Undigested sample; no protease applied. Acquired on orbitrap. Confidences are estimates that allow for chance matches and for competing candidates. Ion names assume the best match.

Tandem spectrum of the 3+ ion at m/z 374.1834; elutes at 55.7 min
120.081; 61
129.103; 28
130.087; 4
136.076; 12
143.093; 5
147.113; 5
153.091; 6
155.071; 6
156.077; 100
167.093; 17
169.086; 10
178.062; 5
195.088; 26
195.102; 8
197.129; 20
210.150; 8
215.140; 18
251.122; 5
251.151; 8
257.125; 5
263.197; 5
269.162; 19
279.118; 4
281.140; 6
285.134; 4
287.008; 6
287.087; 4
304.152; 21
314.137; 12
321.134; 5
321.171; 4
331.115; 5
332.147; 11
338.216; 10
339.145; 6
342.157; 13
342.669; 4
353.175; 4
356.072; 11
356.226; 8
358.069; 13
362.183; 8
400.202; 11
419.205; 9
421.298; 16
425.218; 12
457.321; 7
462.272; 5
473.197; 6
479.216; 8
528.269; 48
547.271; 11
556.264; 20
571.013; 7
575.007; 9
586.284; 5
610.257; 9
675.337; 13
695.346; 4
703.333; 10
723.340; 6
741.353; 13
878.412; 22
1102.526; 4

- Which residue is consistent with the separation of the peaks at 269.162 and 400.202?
  Difference 131.040, in line with methionine (M) (residue mass 131.040).

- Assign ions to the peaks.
  156.077 [y1 +H], 269.162 [y2 +L], 400.202 [y3 +M], 547.271 [y4 +F], 342.669 [y5^2 +H], 741.353 [y6 +G], 878.412 [y7 +H], 251.151 [y2-18], 362.183 [b3-18], 419.205 [b4-18], 556.264 [b5-18], 703.333 [b6-18], 215.140 [a2], 332.147 [int. HGH], 342.157 [int. GHF], 473.197 [int. GHFM], 479.216 [int. HGHF], 120.081 [imm. F]

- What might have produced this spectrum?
  ELHGHFMLH
Est. probability: 0.99

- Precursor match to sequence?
  Calc. m/z 374.1834, error 0.0 ppm.

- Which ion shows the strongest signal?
  m/z 156.077: y1, the last residue (H), charge 1+.

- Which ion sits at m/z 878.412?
  Identity of m/z 878.412: y7 - the last 7 residues (HGHFMLH), charge 1+.